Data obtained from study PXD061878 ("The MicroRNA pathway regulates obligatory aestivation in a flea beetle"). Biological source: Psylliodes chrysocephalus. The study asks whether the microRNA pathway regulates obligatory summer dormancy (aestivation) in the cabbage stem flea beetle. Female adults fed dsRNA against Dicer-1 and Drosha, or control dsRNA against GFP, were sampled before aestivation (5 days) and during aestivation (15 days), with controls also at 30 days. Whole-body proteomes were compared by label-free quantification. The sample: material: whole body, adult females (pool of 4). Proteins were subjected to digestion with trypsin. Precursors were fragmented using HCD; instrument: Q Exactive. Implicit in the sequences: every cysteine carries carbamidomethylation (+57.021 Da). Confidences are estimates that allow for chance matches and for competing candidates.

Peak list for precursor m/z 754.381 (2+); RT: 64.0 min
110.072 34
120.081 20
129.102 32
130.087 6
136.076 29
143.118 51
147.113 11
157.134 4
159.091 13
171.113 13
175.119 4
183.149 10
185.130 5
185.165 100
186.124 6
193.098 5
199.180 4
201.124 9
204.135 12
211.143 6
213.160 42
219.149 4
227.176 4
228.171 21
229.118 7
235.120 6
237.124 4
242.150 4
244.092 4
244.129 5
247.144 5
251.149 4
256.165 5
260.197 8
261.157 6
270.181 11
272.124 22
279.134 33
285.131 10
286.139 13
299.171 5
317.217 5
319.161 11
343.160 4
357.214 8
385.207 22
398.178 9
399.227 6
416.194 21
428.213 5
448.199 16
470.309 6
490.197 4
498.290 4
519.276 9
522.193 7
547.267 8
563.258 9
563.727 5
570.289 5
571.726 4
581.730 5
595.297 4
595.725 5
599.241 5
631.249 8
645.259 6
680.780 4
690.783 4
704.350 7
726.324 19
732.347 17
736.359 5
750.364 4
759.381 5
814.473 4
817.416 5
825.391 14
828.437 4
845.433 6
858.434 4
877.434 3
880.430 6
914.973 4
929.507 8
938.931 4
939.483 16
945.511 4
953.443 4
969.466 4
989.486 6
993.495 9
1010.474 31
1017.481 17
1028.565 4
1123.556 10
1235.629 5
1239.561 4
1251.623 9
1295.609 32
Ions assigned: {"Imm-H": 110.072, "Imm-F": 120.081, "Imm-Y": 136.076, "int LG-CO": 143.118, "int LG": 171.113, "a2": 185.165, "int DL-CO": 201.124, "b2": 213.160, "int DL": 229.118, "int HP": 235.120, "b3": 270.181, "int VGD": 272.124, "y2": 279.134, "int GDL": 286.139, "int LGQ": 299.171, "int GDLG": 343.160, "a4": 357.214, "b4": 385.207, "y3": 416.194, "int YFH": 448.199, "b5": 498.290, "int VYFH": 547.267, "y4": 563.258, "y5": 726.324, "y6": 825.391, "b9": 945.511, "y7": 953.443, "y8": 1010.474, "y9": 1123.556, "y11": 1295.609}
Proposed sequence: LVGDLGQVYFHPY
Confidence: 99%
Chemical formula: C73H102N16O19; Bond coverage: 10 of 12; Protein match: NADH dehydrogenase [ubiquinone] 1 alpha subcomplex subunit 9, mitochondrial (PSYICH_LOCUS11014, A0A9P0GI26)